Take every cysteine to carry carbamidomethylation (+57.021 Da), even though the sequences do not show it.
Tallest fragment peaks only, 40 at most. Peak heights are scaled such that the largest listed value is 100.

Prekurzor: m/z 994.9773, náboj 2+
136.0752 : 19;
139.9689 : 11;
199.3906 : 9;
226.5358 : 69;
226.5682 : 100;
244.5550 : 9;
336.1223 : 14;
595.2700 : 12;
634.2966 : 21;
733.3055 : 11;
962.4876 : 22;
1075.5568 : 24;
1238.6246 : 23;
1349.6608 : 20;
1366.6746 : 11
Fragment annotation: 634.30 (y6), 962.49 (y9 +NTI), 1075.56 (y10 +I), 1238.62 (y11 +Y), 1366.67 (y12 +Q), 1349.66 (y12-17), 733.31 (b7-18), 136.08 (immonium Y)
Peptide candidates:
#1 STGYDVQYINTIDSLDGK: 0.90
Modified residues: none; Chemical formula: C86H133N21O33; Theoretical neutral mass: 1987.9375 Da; Precursor error: +1.3 ppm; Taxon: Fervidobacterium gondwanense; Order not fixed by the main ion series: S1-V6, N10-I12, D13-K18

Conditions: This sample is of Fervidobacterium gondwanense DSM 13020 origin. Conditions of this sample: strain: DSM 13020; genome: CP126501. Digestion: trypsin. MS/MS acquired on Orbitrap Exploris 480.